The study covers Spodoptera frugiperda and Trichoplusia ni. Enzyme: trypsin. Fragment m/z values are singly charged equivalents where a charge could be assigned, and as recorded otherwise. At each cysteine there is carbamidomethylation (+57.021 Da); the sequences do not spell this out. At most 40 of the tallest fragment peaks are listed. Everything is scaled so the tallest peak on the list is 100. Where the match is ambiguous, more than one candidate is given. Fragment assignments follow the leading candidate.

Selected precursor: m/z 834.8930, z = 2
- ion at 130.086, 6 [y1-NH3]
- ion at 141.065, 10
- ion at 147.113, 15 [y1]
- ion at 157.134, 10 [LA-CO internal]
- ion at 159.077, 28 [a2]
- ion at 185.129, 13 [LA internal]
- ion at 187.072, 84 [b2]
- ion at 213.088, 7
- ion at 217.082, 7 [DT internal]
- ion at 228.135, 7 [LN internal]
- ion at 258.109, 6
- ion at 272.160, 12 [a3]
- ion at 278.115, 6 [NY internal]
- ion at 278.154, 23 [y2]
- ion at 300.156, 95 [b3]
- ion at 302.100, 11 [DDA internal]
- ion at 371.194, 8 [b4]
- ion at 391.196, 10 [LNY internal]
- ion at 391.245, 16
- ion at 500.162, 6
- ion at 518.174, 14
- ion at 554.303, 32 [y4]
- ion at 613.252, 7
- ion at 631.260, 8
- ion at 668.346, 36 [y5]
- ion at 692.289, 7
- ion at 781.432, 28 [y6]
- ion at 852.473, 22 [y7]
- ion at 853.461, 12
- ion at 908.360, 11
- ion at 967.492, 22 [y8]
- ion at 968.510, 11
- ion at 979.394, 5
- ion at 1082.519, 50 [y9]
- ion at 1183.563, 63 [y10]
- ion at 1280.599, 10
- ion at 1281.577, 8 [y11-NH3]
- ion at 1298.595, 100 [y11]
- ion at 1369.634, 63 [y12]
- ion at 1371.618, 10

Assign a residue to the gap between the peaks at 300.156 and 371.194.
The two peaks differ by 71.038; this matches alanine (A), residue mass 71.037.

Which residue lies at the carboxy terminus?
K = lysine.

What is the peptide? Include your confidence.
1) GELADTDDALNYLMK	0.99

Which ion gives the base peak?
Peak at m/z 1298.595, assigned y11: the last 11 residues (DTDDALNYLMK), charge 1+.

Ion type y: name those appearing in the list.
y1, y2, y4, y5, y6, y7, y8, y9, y10, y11 and y12.

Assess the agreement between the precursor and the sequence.
That is an error of +0.1 ppm, since the calculated m/z is 834.8929.